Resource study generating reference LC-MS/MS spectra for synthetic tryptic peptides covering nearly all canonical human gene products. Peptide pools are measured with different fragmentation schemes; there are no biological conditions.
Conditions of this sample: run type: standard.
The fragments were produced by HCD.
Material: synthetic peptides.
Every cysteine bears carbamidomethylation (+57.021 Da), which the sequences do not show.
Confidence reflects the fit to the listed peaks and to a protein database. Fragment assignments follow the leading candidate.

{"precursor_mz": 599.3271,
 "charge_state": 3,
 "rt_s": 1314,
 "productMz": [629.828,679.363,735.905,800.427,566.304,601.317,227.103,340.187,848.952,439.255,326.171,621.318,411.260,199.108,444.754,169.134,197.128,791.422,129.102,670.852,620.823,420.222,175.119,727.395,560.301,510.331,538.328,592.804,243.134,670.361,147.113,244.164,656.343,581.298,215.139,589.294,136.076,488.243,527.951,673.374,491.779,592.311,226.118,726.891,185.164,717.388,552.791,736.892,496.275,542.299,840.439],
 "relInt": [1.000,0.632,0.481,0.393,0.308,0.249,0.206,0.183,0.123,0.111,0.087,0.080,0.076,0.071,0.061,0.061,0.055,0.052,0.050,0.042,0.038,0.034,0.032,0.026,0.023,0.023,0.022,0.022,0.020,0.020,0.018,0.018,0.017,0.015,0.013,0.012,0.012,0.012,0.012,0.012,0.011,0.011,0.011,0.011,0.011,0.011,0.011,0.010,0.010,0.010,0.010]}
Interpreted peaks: y1 (175.12), y4 (420.22), y6 (673.37), y8^2 (444.75), y10^2 (552.79), y11^2 (601.32), y12^2 (629.83), y13^2 (679.36), y14^2 (735.91), y15^2 (800.43), y16^2 (848.95), y16^3 (566.30), b2 (197.13), b3 (326.17), b4 (439.26), b5 (538.33), b14^2 (717.39), y6-NH3 (656.34), y11-H2O^2 (592.31), y11-NH3^2 (592.80), y12-H2O^2 (620.82), y12-NH3^2 (621.32), y13-H2O^2 (670.36), y13-NH3^2 (670.85), y14-NH3^2 (727.40), y15-H2O^2 (791.42), y16-NH3^2 (840.44), a2 (169.13), a4 (411.26), a5 (510.33), PE-CO internal (199.11), EL-CO internal (215.14), PE internal (227.10), EL internal (243.13), PEL internal (340.19), PELVG internal (496.28)
Best match: VPELVGPSESKPRGTSR
Confidence in the match: confident
Mods: none | Chemical formula: C76H130N24O26 | Theoretical neutral mass: 1794.9588 Da | Mass error: +0.4 ppm | Precursor neutral mass: 1794.959 Da | Residues whose order the peaks leave open: S8-E9, S10-K11, P12-R13, T15-S16